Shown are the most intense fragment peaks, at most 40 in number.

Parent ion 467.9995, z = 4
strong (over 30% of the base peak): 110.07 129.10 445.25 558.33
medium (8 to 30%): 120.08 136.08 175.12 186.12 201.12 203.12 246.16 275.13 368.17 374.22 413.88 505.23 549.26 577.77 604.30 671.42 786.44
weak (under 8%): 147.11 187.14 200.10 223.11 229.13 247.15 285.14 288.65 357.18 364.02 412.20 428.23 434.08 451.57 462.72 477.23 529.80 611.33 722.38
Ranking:
#1 (+26)-TFHHVYSGKDLIAQAR (confidence 0.85)
PTMs: an acetaldehyde adduct on the N-terminus; Monoisotopic mass: 1867.9693 Da; Mass error: -0.2 ppm; Matched intensity: 64%; Bonds covered: 11 of 15; Observed mass: 1867.969 Da; Order not fixed by the main ion series: T1-H3, S7-K9
Annotation: 110.07 is imm H | 120.08 is imm F | 136.08 is imm Y | 175.12 is y1 | 186.12 is int GK | 200.10 is int AQ | 229.13 is y2-NH3 | 246.16 is y2 | 247.15 is a2 | 275.13 is int HH | 285.14 is int FH | 357.18 is y3-NH3 | 374.22 is y3 | 412.20 is b3 | 445.25 is y4 | 529.80 is y10++ | 549.26 is b4 | 558.33 is y5 | 611.33 is y11++ | 671.42 is y6 | 786.44 is y7

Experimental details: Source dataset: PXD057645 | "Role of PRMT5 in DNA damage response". The sample originates from Homo sapiens. Sample details: treatment: untreated. Digest: trypsin. MS2 spectra: HCD, acquired on Orbitrap Exploris 240.